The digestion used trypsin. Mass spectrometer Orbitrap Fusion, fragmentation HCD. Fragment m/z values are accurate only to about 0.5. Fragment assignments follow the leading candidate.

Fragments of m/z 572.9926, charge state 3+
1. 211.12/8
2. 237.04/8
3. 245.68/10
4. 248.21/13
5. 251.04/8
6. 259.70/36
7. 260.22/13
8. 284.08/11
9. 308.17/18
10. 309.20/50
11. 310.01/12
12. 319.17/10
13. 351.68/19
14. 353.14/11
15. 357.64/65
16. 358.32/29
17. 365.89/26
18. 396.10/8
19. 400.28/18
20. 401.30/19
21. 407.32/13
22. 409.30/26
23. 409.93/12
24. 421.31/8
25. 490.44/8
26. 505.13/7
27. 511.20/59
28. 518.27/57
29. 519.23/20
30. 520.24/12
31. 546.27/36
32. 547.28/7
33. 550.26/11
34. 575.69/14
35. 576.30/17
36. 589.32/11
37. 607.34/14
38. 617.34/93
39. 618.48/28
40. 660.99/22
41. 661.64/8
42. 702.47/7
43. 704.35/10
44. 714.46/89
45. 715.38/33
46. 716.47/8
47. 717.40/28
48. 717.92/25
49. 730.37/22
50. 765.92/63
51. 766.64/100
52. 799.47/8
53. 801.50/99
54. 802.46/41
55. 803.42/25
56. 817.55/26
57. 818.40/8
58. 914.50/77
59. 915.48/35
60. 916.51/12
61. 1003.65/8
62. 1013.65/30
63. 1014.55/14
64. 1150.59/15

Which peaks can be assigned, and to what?
248.21 = y2 +TK; 319.17 = y3 +A; 546.27 = y6 +GGL; 617.34 = y7 +A; 309.20 = y7++; 714.46 = y8 +P; 357.64 = y8++; 401.30 = y9++ +S; 914.50 = y10 +I; 1013.65 = y11 +V; 1150.59 = y12 +H; 576.30 = y12++; 660.99 = y14++ +GL; 717.40 = y15++ +L; 765.92 = y16++ +P; 511.20 = y16+++; 284.08 = b3 +DAP; 704.35 = b7; 353.14 = b7++; 1003.65 = b10 +VIS; 801.50 = y17++ or y9; 547.28 = y6 isotope; 618.48 = y7 isotope; 715.38 = y8 isotope; 915.48 = y10 isotope; 1014.55 = y11 isotope

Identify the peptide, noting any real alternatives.
* DAPLGLHVISPAGGLATK | very high, 99%

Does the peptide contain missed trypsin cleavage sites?
The peptide contains none.

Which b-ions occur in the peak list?
b3, b7 and b10.

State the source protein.
Protein STRICTOSIDINE SYNTHASE-LIKE 12 (SSL12, P94111), residues 115 to 132 (not unique: other genes encoding it, 3).

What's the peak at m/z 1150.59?
The ion y12 gives the peak at m/z 1150.59; it corresponds to the last 12 residues (HVISPAGGLATK), charge 1+.